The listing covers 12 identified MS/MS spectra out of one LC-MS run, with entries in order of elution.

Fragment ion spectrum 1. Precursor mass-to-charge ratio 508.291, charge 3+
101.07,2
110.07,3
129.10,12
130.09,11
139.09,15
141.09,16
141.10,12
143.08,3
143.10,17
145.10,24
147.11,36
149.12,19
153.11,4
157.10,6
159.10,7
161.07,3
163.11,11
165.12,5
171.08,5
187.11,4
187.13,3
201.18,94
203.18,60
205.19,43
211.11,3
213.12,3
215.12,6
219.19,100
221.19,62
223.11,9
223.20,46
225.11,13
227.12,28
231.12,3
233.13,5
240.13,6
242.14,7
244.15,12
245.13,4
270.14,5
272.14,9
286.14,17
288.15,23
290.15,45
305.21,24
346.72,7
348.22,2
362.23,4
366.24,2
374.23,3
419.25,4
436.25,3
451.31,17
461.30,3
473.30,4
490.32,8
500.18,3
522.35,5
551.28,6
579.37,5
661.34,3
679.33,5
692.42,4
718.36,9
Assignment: [iTRAQ8plex]-MDQPPQAK[iTRAQ8plex] - 90%
Fragment matches: {"imm. Q": 101.07, "intact tag": 305.21, "y4++": 374.23, "b1": 436.25, "y1": 451.31, "y2": 522.35, "b2": 551.28, "b3": 679.33}

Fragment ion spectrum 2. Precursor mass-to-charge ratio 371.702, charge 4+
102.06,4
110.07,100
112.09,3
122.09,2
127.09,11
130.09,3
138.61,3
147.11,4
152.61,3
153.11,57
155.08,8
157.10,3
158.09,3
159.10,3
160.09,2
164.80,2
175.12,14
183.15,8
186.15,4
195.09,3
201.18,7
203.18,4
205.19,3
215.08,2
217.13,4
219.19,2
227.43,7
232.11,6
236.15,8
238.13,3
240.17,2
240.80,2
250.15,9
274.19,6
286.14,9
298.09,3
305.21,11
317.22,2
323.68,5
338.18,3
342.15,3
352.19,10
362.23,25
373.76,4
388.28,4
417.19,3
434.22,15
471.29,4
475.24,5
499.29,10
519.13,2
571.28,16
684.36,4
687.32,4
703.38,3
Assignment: [iTRAQ8plex]-GHFGPIHC[Carbamidomethyl]VR - 99%
Fragment matches: {"imm. H": 110.07, "imm. R-NH3": 112.09, "internal GP-CO": 127.09, "internal GP": 155.08, "y1-NH3": 158.09, "y1": 175.12, "b2++": 250.15, "y2": 274.19, "y4++": 286.14, "internal HC[Carbamidomethyl]": 298.09, "intact tag": 305.21, "b3++": 323.68, "internal HFG": 342.15, "b4++": 352.19, "b1": 362.23, "y3-NH3": 417.19, "y3": 434.22, "a2": 471.29, "b2": 499.29, "y4": 571.28, "y5": 684.36, "b4": 703.38}

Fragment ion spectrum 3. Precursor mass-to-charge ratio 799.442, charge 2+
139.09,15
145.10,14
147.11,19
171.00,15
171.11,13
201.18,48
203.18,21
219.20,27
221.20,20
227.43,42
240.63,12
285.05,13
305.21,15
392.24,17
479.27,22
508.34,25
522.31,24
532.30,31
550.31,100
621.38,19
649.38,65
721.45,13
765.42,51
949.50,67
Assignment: [iTRAQ8plex]-SSAVPSPC[Carbamidomethyl]GK[iTRAQ8plex] - 99%
Fragment matches: {"internal AV": 171.11, "intact tag": 305.21, "b1": 392.24, "b2": 479.27, "y2": 508.34, "a3": 522.31, "b3-H2O": 532.30, "b3": 550.31, "a4": 621.38, "b4": 649.38, "y4": 765.42, "y6": 949.50}

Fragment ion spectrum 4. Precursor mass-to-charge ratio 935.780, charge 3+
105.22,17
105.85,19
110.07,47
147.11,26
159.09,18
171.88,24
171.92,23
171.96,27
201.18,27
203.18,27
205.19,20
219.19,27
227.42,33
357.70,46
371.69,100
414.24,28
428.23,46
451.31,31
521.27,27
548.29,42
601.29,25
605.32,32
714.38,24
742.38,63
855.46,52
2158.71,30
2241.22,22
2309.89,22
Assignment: [iTRAQ8plex]-QDGHLWC[Carbamidomethyl]STTSNYEQDQK[iTRAQ8plex] - 90%
Fragment matches: {"imm. H": 110.07, "imm. W": 159.09, "b4++": 371.69, "b5++": 428.23, "y1": 451.31, "b6++": 521.27, "b2": 548.29, "b7++": 601.29, "b3": 605.32, "a4": 714.38, "b4": 742.38, "b5": 855.46}

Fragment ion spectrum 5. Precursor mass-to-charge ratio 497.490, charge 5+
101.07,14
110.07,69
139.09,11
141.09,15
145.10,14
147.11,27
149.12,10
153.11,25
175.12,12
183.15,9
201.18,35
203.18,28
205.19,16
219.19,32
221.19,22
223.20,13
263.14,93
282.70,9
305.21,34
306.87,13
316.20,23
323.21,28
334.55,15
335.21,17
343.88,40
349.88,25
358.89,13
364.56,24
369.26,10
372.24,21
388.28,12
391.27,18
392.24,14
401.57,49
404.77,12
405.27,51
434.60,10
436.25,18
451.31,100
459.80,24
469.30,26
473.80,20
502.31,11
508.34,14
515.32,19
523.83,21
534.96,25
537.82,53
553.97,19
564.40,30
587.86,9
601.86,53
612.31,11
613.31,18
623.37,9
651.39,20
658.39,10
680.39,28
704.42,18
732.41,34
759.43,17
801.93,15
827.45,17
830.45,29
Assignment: [iTRAQ8plex]-K[iTRAQ8plex]AEHQVGEDGFLLK[iTRAQ8plex] - 99%
Fragment matches: {"imm. Q": 101.07, "imm. H": 110.07, "y2++": 282.70, "intact tag": 305.21, "b4+++": 358.89, "b1++": 369.26, "b5+++": 401.57, "b6+++": 434.60, "y1": 451.31, "b3++": 469.30, "b9+++": 534.96, "b4++": 537.82, "b10+++": 553.97, "y2": 564.40, "b5++": 601.86, "b6++": 651.39, "b9++": 801.93, "b10++": 830.45}

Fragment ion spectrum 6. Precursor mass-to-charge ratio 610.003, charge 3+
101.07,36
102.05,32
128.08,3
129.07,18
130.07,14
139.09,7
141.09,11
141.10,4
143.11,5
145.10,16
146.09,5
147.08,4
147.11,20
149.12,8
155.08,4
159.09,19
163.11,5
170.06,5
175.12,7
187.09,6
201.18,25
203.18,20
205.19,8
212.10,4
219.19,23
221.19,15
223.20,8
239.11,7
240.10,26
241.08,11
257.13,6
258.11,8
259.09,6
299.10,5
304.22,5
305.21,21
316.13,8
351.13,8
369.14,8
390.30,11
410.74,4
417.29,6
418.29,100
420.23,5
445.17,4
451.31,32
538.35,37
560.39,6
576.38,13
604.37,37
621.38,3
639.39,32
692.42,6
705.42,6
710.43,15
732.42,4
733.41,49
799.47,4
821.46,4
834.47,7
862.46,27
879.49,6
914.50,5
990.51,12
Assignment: [iTRAQ8plex]-LWEEQQATSK[iTRAQ8plex] - 99%
Fragment matches: {"imm. Q": 101.07, "imm. E": 102.05, "imm. W": 159.09, "internal EQ-H2O": 240.10, "internal EE-H2O": 241.08, "internal QQ": 257.13, "internal EQ": 258.11, "internal EE": 259.09, "intact tag": 305.21, "internal WE": 316.13, "a1": 390.30, "y5-H2O++": 410.74, "b1": 418.29, "y1": 451.31, "y2": 538.35, "a2": 576.38, "b2": 604.37, "y3-H2O": 621.38, "y3": 639.39, "y4-H2O": 692.42, "a3": 705.42, "y4": 710.43, "b3": 733.41, "y5-NH3": 821.46, "a4": 834.47, "b4": 862.46, "precursor++": 914.50, "b5": 990.51}

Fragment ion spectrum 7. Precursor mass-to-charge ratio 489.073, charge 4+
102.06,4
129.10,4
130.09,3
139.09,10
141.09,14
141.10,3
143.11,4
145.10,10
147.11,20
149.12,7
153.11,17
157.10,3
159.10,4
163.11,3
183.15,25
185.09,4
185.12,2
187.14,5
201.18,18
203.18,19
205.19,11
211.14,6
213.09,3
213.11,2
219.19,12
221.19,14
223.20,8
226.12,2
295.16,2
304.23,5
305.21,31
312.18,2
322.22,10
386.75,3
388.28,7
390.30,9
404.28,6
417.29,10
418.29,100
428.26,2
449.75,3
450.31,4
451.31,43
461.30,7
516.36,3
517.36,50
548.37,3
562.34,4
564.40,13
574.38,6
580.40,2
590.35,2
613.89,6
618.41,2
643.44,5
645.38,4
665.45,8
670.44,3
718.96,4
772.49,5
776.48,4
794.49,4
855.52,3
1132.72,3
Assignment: [iTRAQ8plex]-LVPLK[iTRAQ8plex]ETIK[iTRAQ8plex] - 99%
Fragment matches: {"imm. E": 102.06, "intact tag": 305.21, "a1": 390.30, "b1": 418.29, "y1": 451.31, "b2": 517.36, "y2": 564.40, "b5++": 580.40, "y5++": 613.89, "y3": 665.45, "y6++": 670.44, "y7++": 718.96, "y4": 794.49}

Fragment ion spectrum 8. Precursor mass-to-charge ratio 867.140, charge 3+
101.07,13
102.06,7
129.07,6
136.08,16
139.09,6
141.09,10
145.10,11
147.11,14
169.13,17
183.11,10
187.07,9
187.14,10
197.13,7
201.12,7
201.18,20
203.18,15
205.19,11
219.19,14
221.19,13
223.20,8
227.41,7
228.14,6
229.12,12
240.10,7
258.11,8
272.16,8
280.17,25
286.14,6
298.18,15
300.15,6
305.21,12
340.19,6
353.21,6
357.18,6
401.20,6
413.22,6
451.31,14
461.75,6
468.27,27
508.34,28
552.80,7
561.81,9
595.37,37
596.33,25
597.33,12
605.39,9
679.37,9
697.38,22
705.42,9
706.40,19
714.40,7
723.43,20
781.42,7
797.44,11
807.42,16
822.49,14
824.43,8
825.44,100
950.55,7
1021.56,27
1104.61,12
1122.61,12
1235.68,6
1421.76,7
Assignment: [iTRAQ8plex]-YQTQPVTLGEVEQVQSGK[iTRAQ8plex] - 99%
Fragment matches: {"imm. Q": 101.07, "imm. E": 102.06, "imm. Y": 136.08, "internal PV-CO": 169.13, "internal VT-H2O": 183.11, "internal PV": 197.13, "internal VT": 201.12, "internal QV": 228.14, "internal EV": 229.12, "internal EQ-H2O": 240.10, "internal EQ": 258.11, "internal TLG": 272.16, "internal PVT-H2O": 280.17, "internal GEV": 286.14, "internal PVT": 298.18, "internal LGE": 300.15, "y4-H2O++": 353.21, "internal VEQ": 357.18, "internal TLGE": 401.20, "y1": 451.31, "b1": 468.27, "y2": 508.34, "y3": 595.37, "b2": 596.33, "b3-H2O": 679.37, "b3": 697.38, "y4-H2O": 705.42, "y4-NH3": 706.40, "y4": 723.43, "y12-NH3++": 781.42, "a4": 797.44, "b4-H2O": 807.42, "y5": 822.49, "b4": 825.44, "y6": 950.55, "b6": 1021.56, "b7": 1122.61, "b8": 1235.68, "b10": 1421.76}

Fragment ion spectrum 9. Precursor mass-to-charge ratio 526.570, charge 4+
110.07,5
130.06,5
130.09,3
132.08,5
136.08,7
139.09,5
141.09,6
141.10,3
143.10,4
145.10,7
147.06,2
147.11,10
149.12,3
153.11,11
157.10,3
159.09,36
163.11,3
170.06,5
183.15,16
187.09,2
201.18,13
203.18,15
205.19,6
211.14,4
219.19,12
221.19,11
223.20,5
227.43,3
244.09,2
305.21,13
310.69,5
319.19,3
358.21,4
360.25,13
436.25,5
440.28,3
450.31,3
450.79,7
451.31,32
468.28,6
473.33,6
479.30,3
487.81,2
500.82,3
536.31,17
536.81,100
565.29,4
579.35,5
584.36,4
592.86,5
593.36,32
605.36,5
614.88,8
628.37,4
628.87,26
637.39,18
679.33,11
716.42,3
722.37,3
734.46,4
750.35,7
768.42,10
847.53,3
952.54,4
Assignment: [iTRAQ8plex]-YK[iTRAQ8plex]GDLAPLWK[iTRAQ8plex] - 99%
Fragment matches: {"imm. Y": 136.08, "imm. W": 159.09, "internal PL-CO": 183.15, "internal PL": 211.14, "y2-NH3++": 310.69, "a1": 440.28, "b2++": 450.79, "y1": 451.31, "b1": 468.28, "b3++": 479.30, "b4++": 536.81, "b5++": 593.36, "internal K[iTRAQ8plex]GD": 605.36, "b6++": 628.87, "y2": 637.39, "y4": 847.53}

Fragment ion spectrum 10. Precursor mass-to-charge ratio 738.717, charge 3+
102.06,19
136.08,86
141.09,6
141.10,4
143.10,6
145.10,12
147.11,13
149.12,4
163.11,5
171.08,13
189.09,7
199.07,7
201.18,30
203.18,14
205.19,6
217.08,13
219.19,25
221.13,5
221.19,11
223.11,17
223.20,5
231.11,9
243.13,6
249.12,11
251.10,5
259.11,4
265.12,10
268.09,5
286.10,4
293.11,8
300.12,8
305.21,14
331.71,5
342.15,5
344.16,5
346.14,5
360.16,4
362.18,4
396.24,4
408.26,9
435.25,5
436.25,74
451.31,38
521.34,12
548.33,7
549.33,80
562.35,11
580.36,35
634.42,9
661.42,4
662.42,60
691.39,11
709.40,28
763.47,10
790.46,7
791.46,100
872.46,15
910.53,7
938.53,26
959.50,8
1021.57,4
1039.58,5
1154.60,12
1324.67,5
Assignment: [iTRAQ8plex]-MLLEFTDTSYEEK[iTRAQ8plex] - 99%
Fragment matches: {"imm. E": 102.06, "imm. Y": 136.08, "internal TS-H2O": 171.08, "internal TS": 189.09, "internal TD-H2O": 199.07, "internal TD": 217.08, "internal FT-CO": 221.13, "internal SY-CO": 223.11, "internal FT-H2O": 231.11, "internal LE": 243.13, "internal FT": 249.12, "internal SY": 251.10, "internal YE-CO": 265.12, "internal YE": 293.11, "intact tag": 305.21, "a1": 408.26, "b1": 436.25, "y1": 451.31, "a2": 521.34, "b2": 549.33, "y2-H2O": 562.35, "y2": 580.36, "a3": 634.42, "b3": 662.42, "y3-H2O": 691.39, "y3": 709.40, "a4": 763.47, "b4": 791.46, "y4": 872.46, "a5": 910.53, "b5": 938.53, "y5": 959.50, "b6-H2O": 1021.57, "b6": 1039.58, "b7": 1154.60, "b9-H2O": 1324.67}

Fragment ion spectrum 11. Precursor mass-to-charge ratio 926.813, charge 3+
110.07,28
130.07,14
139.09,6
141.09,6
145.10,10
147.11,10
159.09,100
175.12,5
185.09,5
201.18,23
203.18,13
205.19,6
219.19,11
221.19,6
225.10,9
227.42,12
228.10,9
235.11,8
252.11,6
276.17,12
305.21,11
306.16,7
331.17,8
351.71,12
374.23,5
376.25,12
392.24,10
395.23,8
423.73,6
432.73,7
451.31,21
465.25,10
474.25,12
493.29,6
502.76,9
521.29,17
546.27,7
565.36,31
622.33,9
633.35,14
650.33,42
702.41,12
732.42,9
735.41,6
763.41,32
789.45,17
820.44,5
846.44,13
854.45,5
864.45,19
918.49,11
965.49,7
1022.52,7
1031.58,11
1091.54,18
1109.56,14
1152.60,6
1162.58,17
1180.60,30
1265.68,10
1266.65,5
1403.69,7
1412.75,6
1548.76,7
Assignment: [iTRAQ8plex]-SEEITTGSAWFSFLESHNK[iTRAQ8plex] - 99%
Fragment matches: {"imm. H": 110.07, "imm. W": 159.09, "internal SH": 225.10, "internal FS": 235.11, "internal HN": 252.11, "y3++": 351.71, "b1": 392.24, "y4++": 395.23, "y1": 451.31, "a2": 493.29, "b2": 521.29, "y2": 565.36, "a3": 622.33, "y8++": 633.35, "b3": 650.33, "y3": 702.41, "a4": 735.41, "b4": 763.41, "y4": 789.45, "b5-H2O": 846.44, "b5": 864.45, "y5": 918.49, "b6": 965.49, "b7": 1022.52, "y6": 1031.58, "b8-H2O": 1091.54, "b8": 1109.56, "a9": 1152.60, "b9-H2O": 1162.58, "b9": 1180.60, "y8": 1265.68, "y9": 1412.75}

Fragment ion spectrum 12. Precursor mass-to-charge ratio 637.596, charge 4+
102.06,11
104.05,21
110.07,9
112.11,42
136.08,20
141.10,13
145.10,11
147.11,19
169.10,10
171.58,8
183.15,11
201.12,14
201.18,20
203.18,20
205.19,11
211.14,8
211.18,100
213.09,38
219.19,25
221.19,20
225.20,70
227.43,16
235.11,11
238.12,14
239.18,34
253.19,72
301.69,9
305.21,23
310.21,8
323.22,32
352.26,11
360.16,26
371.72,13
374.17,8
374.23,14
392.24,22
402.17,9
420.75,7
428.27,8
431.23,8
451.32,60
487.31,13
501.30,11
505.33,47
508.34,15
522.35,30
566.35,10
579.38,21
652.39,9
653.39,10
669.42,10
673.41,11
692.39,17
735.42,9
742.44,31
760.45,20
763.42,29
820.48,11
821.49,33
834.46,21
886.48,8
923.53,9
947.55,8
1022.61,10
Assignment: [iTRAQ8plex]-SLPASLAEPDFVMTDFAK[iTRAQ8plex] - 90%
Fragment matches: {"imm. E": 102.06, "imm. M": 104.05, "intact tag": 305.21, "internal PDF": 360.16, "b1": 392.24, "y1": 451.32, "b2-H2O": 487.31, "b2": 505.33, "y2": 522.35, "y3": 669.42, "b4": 673.41, "b5-H2O": 742.44, "b5": 760.45}

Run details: The sample comes from Capra hircus. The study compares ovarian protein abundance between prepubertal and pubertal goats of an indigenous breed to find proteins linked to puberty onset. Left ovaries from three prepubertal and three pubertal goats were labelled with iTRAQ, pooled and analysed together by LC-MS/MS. Conditions of this sample: strain: Anhui white goat; material: ovary; itraq mix: prepubertal and pubertal ovaries. Digestion: trypsin. Instrument: Q Exactive HF.